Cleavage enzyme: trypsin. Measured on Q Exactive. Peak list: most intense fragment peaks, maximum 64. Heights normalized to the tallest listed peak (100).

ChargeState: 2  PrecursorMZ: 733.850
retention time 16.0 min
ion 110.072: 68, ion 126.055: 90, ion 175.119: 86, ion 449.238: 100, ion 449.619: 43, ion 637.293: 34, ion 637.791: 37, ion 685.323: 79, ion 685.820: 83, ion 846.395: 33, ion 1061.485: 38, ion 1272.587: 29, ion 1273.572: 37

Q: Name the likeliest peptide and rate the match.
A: {"PPPNSQGPQDHHR": "99%"}

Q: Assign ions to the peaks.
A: 110.072 is Imm-H, 175.119 is y1, 449.238 is y3, 637.791 is b12-H2O^2, 685.323 is y12^2, 685.820 is y12^2 iso1, 846.395 is y7, 1061.485 is y9, 1272.587 is y11

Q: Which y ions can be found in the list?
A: y1, y3, y7, y9, y11 and y12.

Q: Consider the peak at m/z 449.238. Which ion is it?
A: The peak at m/z 449.238 belongs to y3, i.e. the last 3 residues (HHR), charge 1+.